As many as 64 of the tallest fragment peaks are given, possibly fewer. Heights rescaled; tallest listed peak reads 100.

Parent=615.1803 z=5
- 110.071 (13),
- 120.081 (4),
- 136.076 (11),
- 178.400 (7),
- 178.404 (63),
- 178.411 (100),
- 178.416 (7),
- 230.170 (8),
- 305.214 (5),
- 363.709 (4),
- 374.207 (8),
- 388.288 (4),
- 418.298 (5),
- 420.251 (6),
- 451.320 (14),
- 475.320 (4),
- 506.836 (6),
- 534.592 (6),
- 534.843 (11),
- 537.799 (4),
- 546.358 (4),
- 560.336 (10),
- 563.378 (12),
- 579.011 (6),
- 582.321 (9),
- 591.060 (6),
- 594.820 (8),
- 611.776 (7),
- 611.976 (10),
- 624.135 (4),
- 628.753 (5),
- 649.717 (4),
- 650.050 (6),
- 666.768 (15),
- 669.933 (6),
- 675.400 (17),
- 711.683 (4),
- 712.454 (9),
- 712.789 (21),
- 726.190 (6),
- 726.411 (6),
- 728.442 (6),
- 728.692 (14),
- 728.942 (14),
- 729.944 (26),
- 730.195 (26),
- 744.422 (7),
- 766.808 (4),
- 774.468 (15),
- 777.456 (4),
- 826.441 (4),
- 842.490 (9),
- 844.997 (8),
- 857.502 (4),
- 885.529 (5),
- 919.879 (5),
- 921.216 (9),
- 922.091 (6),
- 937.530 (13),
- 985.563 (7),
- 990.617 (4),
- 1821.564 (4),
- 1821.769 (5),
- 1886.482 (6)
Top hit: [TMTpro]-IGAEVYHNLK[TMTpro]NVIK[TMTpro]EK[TMTpro] [0.99]
Mods: a TMTpro tag on the N-terminus, a TMTpro tag on K10, a TMTpro tag on K14 and a TMTpro tag on K16
Monoisotopic mass: 3070.8649 Da
Error: +0.1 ppm
Matched intensity: 34%
Cleavages seen: 13 of 15
Protein's organism: Homo sapiens
Observed mass: 3070.865 Da
Order not fixed by the main ion series: N11-V12, K14-E15
Peak labels:
110.071	immonium H
136.076	immonium Y
305.214	tag ion
418.298	b(1)
451.320	y(1)
475.320	b(2)
506.836	y(3)(2+)
537.799	b(7)(2+)
546.358	b(3)
563.378	y(4)(2+)
591.060	y(7)(3+)
594.820	b(8)(2+)
611.776	prec-NH3(5+)
611.976	prec-NH3(5+)+i
628.753	y(8)(3+)
649.717	b(12)(3+)
650.050	b(12)(3+)+i
666.768	y(9)(3+)
669.933	y(6)(2+)
675.400	b(4)
712.454	y(10)(3+)
712.789	y(10)(3+)+i
766.808	y(11)(3+)
774.468	b(5)
885.529	y(15)(3+)
937.530	b(6)

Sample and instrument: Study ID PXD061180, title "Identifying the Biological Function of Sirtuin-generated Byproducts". Derived from Homo sapiens. Sample details: strain: HCT116; material: cell lysate; extract: soluble fraction after 48-58 °C heat gradient; multiplexed treatments: water control, O-acetyl-ADP-ribose, ADP-ribose, nicotinamide, NAD, AMP (1 mM each). Digestion enzyme: trypsin. Which instrument and fragmentation? Orbitrap Fusion Lumos and HCD.